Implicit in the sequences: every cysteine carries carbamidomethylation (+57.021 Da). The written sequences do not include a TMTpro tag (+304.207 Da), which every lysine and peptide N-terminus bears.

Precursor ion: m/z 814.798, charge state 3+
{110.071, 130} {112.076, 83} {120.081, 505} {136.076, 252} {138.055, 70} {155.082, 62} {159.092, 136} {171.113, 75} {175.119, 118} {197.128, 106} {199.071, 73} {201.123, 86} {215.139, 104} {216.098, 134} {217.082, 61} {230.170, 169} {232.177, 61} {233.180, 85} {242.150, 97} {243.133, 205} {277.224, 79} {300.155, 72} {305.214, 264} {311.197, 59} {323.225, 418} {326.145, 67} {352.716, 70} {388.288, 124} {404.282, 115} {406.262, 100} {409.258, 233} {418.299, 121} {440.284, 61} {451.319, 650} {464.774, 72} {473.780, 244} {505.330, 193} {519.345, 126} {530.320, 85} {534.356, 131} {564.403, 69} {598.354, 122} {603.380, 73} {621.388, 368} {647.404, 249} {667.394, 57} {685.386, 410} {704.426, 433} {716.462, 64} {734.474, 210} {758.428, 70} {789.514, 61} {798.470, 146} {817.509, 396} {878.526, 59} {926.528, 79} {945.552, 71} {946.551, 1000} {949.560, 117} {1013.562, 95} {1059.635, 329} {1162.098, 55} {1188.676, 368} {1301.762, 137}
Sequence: TLQGLEIELQSQLSM(+15.99)K
Confidence in the match: tentative
Lower-ranked matches: TIQGLEIELQSQLSM(+15.99)K (tentative)
Precursor neutral mass: 2441.372 Da
Peak identities for the first candidate: [(171.113, "int GL"), (201.123, "int LS"), (215.139, "int LE-CO"), (216.098, "int QS"), (242.150, "int LQ"), (243.133, "int LE"), (300.155, "int GLE"), (305.214, "whole tag"), (406.262, "b1"), (451.319, "y1"), (519.345, "b2"), (534.356, "y2-CH4SO"), (598.354, "y2"), (621.388, "y3-CH4SO"), (647.404, "b3"), (685.386, "y3"), (704.426, "b4"), (734.474, "y4-CH4SO"), (789.514, "a5"), (798.470, "y4"), (817.509, "b5"), (926.528, "y5"), (946.551, "b6"), (949.560, "y6-CH4SO"), (1013.562, "y6"), (1059.635, "b7"), (1188.676, "b8"), (1301.762, "b9")]

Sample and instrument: Origin (species): Homo sapiens. Cleavage enzyme: trypsin. The fragmentation method was HCD, and the measurements were made on Orbitrap Exploris 480.